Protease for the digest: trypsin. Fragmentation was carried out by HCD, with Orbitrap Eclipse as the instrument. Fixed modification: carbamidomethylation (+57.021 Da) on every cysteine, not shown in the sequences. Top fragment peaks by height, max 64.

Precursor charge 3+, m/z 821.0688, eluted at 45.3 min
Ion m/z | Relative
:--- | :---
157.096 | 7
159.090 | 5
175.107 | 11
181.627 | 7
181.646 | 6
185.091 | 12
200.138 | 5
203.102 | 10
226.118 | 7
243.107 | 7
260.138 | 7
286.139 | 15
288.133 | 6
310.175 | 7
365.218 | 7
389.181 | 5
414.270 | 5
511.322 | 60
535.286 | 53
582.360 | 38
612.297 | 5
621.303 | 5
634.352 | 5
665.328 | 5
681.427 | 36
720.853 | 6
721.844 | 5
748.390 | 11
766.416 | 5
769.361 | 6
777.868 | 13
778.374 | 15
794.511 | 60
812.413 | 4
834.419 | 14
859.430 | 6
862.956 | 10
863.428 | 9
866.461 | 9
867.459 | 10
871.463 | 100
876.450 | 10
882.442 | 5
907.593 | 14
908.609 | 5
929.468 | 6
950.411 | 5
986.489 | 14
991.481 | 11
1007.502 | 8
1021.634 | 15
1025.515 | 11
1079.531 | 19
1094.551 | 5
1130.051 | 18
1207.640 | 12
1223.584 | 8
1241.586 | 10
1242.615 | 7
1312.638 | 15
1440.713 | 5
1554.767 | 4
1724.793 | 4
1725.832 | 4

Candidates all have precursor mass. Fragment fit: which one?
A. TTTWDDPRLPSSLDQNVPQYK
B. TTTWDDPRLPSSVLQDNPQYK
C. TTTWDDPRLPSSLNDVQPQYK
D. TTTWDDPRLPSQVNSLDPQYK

A = TTTWDDPRLPSSLDQNVPQYK.

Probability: 99%
Peaks accounted for:
159.090 → imm(W)
175.107 → a_2
185.091 → b_2-18
203.102 → b_2
286.139 → b_3-18
310.175 → y_2
389.181 → internal TTW
535.286 → y_4
634.352 → y_5
748.390 → y_6
859.430 → y_7-17
862.956 → y_15-17(2+)
871.463 → y_15(2+)
876.450 → y_7
986.489 → y_17(2+)
991.481 → y_8
1079.531 → y_18(2+)
1130.051 → y_19(2+)
Likely also present: LTELTHATSASEAQNILVAPGPIK (3+), giving y_4 414.270, y_5 511.322, y_6 582.360, y_7 681.427, y_8 794.511, b_8 867.459, y_9 907.593, y_10 1021.634, b_13 1312.638